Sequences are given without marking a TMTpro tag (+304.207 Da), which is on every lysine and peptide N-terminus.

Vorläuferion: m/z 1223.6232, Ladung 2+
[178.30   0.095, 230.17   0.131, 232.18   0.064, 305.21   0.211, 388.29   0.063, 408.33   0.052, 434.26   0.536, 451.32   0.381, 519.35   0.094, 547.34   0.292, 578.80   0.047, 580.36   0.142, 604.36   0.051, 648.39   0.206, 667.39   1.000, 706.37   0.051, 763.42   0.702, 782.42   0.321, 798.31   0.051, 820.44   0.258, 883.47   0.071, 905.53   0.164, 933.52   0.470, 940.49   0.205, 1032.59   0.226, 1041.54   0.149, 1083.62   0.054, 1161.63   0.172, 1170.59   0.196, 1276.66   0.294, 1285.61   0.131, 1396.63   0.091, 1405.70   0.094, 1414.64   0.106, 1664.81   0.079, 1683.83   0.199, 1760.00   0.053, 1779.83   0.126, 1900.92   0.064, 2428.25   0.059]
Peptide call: ELTDGLVEDETGTN[Deamidated]SEK (confident, 99%)
Molecular formula: C90[13C]14H170N20[15N]4O42; Calculated monoisotopic mass: 2445.2256 Da; Explained intensity: 88%; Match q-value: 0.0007; From protein: Solute carrier family 12 member 3 (Slc12a3, P59158); Location: 110-126; Organism: Mus musculus; Measured neutral mass: 2445.232 Da; Order not shown by the fragments: none
What each peak is:
- 305.21: cleaved tag
- 434.26: b1
- 451.32: y1
- 519.35: a2
- 547.34: b2
- 580.36: y2
- 648.39: b3
- 667.39: y3
- 763.42: b4
- 782.42: y4
- 820.44: b5
- 883.47: y5
- 905.53: a6
- 933.52: b6
- 940.49: y6
- 1032.59: b7
- 1041.54: y7
- 1161.63: b8
- 1170.59: y8
- 1276.66: b9
- 1285.61: y9
- 1396.63: y10-H2O
- 1405.70: b10
- 1414.64: y10
- 1664.81: b13
- 1683.83: y13

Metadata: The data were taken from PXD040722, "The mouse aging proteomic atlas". Species of origin: Mus musculus. Sample conditions: strain: C57BL/6J; genotype: wild type; mixed in run: ages 6, 15, 24 and 30 months. Protease: trypsin. These spectra were measured on Orbitrap Fusion Lumos.